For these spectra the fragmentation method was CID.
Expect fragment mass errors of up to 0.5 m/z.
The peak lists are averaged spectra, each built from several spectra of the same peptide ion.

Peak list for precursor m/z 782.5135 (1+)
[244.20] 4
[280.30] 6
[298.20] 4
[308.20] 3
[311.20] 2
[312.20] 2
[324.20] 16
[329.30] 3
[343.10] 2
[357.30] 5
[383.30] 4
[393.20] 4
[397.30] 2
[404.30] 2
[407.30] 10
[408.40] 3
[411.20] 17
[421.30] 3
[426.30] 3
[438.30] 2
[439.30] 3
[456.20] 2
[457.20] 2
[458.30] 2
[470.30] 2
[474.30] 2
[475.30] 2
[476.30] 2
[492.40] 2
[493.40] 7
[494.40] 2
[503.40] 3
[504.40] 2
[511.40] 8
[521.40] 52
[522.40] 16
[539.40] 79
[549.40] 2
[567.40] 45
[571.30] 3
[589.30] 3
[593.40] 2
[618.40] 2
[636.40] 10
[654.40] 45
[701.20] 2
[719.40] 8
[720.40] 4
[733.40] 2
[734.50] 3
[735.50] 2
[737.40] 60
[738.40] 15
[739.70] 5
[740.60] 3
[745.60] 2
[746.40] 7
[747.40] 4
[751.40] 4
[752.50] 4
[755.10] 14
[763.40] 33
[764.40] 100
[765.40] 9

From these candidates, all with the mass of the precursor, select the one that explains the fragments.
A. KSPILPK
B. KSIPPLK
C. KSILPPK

Option A: KSPILPK. b and y ion matches: 8 for A, 6 for B and 6 for C.

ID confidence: 99%
What each peak is: 567.40 -> y5 | 654.40 -> y6 | 539.40 -> b5 | 521.40 -> b5-H2O | 511.40 -> a5 | 636.40 -> b6 or y6-H2O | 764.40 -> precursor-H2O | 522.40 -> b5-H2O iso1